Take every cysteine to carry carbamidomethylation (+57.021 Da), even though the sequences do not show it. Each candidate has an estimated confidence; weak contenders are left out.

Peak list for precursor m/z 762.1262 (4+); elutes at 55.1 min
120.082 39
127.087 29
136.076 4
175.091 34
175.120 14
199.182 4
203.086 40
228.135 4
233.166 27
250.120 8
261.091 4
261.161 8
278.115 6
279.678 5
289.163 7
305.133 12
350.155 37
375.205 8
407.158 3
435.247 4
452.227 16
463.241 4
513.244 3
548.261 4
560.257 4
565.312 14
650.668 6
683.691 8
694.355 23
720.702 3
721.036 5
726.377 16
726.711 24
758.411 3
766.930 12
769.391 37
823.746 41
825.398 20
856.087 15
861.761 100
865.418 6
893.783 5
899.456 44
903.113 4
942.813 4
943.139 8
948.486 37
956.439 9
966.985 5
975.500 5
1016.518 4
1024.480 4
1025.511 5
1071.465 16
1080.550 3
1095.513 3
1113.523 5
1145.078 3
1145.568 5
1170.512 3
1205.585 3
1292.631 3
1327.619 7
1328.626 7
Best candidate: AMFINYEQVNMGDRFGQIMIENLRR
Estimated confidence: 0.90
Error: -0.9 ppm; Cleavages seen: 11 of 24; Observed mass: 3044.476 Da
Identified fragments:
y1	175.120
y4++	279.678
y12++	766.930
y16++	975.500
y16+++	650.668
y17+++	683.691
y18+++	726.377
y19+++	769.391
y20+++	823.746
y21+++	861.761
y22+++	899.456
y23+++	948.486
b2	203.086
b3	350.155
b4	463.241
y12-NH3++	758.411
y16-NH3++	966.985
y17-NH3++	1016.518
y18-NH3++	1080.550
y19-NH3++	1145.078
b5-NH3	560.257
a2	175.091
a4	435.247
internal IN	228.135
internal FI-CO	233.166
internal NY-CO	250.120
internal FI	261.161
internal NY	278.115
internal FIN	375.205
internal NYE	407.158
imm F	120.082
imm Y	136.076
y18+++ 13C	726.711

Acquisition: The analysed material came from Homo sapiens. Protease: trypsin. Ion dissociation was performed by HCD.